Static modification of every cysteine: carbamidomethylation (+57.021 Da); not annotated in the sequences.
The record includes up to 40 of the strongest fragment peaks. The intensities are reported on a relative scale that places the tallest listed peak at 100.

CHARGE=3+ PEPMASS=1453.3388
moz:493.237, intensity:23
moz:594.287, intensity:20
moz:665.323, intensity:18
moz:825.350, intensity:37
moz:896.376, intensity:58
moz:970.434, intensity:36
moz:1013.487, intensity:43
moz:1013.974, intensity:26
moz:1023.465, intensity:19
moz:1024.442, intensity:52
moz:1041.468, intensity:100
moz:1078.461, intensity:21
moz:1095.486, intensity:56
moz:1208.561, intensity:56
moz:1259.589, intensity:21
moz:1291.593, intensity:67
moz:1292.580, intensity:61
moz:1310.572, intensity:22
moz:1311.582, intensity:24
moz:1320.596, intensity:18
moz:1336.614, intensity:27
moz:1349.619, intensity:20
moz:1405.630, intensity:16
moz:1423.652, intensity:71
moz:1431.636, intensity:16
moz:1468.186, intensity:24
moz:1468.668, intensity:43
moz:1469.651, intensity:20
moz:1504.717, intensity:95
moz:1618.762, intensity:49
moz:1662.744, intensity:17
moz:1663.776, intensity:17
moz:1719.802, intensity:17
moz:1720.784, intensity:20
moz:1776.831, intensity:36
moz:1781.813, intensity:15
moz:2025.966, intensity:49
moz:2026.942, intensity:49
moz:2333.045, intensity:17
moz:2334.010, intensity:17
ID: no confident match

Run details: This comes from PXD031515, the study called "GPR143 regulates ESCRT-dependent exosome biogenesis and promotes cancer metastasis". The sample comes from Homo sapiens. The measurements were made on Q Exactive.